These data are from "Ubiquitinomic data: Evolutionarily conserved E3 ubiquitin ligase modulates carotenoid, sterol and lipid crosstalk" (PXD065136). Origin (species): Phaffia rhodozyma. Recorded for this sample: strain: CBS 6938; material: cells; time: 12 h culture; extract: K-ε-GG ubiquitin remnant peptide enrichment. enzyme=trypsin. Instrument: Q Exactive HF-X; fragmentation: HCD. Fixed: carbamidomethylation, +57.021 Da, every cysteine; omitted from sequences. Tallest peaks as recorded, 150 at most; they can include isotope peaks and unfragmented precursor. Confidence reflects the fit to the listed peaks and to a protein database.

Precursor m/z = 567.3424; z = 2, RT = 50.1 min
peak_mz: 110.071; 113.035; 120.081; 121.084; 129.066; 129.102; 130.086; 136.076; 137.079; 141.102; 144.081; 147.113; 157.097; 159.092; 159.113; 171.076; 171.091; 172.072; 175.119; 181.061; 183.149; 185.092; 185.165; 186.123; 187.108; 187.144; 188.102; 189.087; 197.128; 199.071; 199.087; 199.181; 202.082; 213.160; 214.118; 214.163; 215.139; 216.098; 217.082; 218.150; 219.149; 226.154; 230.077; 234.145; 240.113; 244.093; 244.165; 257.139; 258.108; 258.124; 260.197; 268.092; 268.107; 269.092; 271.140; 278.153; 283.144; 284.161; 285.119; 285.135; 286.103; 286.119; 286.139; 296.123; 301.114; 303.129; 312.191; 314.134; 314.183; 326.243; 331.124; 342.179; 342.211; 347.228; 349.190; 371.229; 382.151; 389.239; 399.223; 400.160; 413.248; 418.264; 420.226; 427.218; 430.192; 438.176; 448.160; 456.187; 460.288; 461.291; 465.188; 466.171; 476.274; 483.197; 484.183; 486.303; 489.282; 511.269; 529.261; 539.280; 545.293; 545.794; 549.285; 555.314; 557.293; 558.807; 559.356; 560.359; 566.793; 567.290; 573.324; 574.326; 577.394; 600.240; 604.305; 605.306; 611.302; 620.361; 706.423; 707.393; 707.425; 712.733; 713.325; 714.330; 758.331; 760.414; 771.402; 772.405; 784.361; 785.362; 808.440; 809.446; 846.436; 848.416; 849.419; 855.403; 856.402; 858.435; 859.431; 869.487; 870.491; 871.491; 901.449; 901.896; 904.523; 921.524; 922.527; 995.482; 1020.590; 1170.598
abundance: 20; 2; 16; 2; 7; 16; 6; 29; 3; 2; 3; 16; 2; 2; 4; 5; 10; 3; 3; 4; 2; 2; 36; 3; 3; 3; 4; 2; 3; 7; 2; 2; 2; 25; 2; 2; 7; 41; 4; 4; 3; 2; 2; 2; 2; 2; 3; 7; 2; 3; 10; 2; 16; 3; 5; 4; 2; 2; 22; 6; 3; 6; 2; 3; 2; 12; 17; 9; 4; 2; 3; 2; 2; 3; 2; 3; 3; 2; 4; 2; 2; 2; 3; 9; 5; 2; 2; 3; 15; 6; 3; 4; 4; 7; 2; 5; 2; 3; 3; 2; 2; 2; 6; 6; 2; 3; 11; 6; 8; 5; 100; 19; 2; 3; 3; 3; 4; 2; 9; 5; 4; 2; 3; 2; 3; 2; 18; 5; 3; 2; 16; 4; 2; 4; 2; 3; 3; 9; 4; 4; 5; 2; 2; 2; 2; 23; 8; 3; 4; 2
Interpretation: IVITSTTALSK
Confidence in the match: 99%
Chemical formula: C50H92N12O17; Matched intensity: 18%; Cleavages seen: 9 of 10; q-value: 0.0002; Protein's organism: Phaffia rhodozyma
Peak assignments: 129.102 = y(1)-18; 130.086 = y(1)-17; 147.113 = y(1); 185.165 = a(2); 213.160 = b(2); 214.163 = b(2) M+1; 234.145 = y(2); 326.243 = b(3); 347.228 = y(3); 418.264 = y(4); 620.361 = y(6); 707.393 = y(7); 808.440 = y(8); 809.446 = y(8) M+1; 921.524 = y(9); 922.527 = y(9) M+1; 1020.590 = y(10)